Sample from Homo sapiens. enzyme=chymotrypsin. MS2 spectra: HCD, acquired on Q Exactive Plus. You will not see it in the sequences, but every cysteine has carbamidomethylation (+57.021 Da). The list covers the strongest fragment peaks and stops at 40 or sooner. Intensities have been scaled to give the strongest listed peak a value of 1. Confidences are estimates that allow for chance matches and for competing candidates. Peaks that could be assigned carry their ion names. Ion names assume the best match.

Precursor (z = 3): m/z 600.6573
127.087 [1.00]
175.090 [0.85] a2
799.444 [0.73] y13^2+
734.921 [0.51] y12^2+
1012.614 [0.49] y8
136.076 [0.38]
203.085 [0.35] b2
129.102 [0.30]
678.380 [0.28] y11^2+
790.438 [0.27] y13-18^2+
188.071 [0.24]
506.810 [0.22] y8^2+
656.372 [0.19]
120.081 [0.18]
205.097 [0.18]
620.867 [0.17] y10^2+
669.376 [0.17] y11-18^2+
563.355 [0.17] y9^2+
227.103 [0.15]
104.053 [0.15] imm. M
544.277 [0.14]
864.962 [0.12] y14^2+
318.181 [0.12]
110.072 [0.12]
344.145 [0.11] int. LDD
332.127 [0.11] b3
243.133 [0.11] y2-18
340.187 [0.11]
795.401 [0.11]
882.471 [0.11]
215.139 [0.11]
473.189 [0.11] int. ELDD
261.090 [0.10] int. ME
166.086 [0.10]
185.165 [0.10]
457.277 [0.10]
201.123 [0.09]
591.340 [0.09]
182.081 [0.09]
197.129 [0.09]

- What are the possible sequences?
  * AMELDDLPKERLKEL, very high

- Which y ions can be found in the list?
  y8, y9, y10, y11, y12, y13 and y14.

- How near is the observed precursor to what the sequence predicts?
  m/z (calc) = 600.6572; error = +0.1 ppm.